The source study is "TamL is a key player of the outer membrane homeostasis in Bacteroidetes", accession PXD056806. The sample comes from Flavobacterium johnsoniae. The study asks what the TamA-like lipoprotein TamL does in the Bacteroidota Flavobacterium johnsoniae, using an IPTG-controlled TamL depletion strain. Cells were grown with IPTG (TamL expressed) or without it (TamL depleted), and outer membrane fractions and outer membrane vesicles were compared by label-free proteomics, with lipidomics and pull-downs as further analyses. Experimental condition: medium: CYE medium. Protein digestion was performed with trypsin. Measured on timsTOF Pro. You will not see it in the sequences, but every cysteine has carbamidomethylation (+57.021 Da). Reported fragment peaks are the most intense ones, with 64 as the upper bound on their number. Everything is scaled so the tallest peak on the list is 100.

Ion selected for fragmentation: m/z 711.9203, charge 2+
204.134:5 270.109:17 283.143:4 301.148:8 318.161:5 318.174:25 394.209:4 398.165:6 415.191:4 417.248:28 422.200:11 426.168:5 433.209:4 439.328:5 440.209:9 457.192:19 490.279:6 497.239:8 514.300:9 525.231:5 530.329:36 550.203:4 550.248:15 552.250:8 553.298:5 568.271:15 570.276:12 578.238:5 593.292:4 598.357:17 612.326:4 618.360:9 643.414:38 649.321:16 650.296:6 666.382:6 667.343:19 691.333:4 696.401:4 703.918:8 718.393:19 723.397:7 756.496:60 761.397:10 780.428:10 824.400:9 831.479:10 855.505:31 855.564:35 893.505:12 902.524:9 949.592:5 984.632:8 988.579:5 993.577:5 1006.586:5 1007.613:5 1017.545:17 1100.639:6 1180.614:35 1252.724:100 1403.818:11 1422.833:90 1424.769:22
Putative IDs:
* GLGPDQVLILVNGK 99%
Mods: none; Chemical formula: C64H111N17O19; Precursor mass error: +1.3 ppm; Matched intensity: 62%; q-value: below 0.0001; Neutral mass: 1421.826 Da; Order not shown by the fragments: G1-L2, P4-D5, G13-K14
Fragment annotation:
204.134,y2
318.174,y3
417.248,y4
530.329,y5
643.414,y6
756.496,y7
855.564,y8
598.357,y11++
1252.724,y12
440.209,b5
568.271,b6
667.343,b7
780.428,b8
893.505,b9
1006.586,b10
301.148,y3-NH3
618.360,y12-NH3++
422.200,b5-H2O
649.321,b7-H2O
988.579,b10-H2O
1422.833,p
270.109,internal GPD
398.165,internal GPDQ
439.328,internal VLIL
553.298,internal PDQVL
666.382,internal PDQVLI